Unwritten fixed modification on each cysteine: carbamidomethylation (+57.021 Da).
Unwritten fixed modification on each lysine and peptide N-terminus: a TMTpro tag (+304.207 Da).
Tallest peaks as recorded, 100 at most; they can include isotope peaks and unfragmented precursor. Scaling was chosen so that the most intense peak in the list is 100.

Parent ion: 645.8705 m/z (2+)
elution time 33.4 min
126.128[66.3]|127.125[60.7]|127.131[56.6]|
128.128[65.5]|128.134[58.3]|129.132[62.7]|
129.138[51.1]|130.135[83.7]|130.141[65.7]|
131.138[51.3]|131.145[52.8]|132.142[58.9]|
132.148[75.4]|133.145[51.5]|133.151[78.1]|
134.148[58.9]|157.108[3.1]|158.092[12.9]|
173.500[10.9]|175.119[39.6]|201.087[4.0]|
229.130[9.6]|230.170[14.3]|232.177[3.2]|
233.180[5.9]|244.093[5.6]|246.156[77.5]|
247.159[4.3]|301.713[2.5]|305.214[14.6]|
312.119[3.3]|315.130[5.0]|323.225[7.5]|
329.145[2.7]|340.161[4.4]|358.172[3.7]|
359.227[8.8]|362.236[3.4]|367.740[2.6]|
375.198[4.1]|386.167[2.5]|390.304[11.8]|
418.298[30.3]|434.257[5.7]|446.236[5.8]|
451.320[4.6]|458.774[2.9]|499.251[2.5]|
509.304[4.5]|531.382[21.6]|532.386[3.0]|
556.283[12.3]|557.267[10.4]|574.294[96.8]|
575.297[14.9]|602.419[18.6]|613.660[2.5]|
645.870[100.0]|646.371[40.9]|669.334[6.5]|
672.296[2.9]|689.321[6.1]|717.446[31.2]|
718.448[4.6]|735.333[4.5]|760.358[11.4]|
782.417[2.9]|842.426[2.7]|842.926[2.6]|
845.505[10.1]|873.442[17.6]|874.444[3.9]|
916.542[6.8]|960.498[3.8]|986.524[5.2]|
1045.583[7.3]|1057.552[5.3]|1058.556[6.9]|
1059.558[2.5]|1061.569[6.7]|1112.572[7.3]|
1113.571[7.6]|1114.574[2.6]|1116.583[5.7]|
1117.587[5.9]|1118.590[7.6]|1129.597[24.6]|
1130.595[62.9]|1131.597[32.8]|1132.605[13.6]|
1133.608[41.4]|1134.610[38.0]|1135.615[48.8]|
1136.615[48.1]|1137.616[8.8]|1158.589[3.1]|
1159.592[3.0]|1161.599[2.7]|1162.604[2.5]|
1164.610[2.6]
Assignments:
ion	m/z
reporter ion	126.128
reporter ion	127.125
reporter ion	127.131
reporter ion	128.128
reporter ion	128.134
reporter ion	129.132
reporter ion	129.138
reporter ion	130.135
reporter ion	130.141
reporter ion	131.138
reporter ion	131.145
reporter ion	132.142
reporter ion	132.148
reporter ion	133.145
reporter ion	133.151
reporter ion	134.148
y1-H2O	157.108
y1-NH3	158.092
y1	175.119
internal AE	201.087
y2-NH3	229.130
internal DQ	244.093
y2	246.156
y2 M+1	247.159
cleaved tag	305.214
internal ADQ	315.130
internal QAE	329.145
y3-NH3	358.172
y3	375.198
internal ADQA	386.167
a1	390.304
b1	418.298
y4	446.236
b2	531.382
b2 M+1	532.386
y5-H2O	556.283
y5-NH3	557.267
y5	574.294
y5 M+1	575.297
b3	602.419
prec^2+	645.870
prec^2+ M+1	646.371
y6-NH3	672.296
y6	689.321
b4	717.446
b4 M+1	718.448
y7	760.358
b5	845.505
y8	873.442
y8 M+1	874.444
b6	916.542
b7	1045.583
Assignment: LLADQAEAR
Confidence: 0.99
Modifications: only the fixed ones
Error: +0.0 ppm
Matched intensity: 76%
Bond coverage: 8 of 8
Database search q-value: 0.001

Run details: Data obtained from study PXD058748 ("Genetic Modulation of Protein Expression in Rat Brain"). The sample analysed here came from Rattus norvegicus. Experimental condition: material: whole brain. Digested with trypsin. Spectra were recorded on Orbitrap Fusion using HCD fragmentation.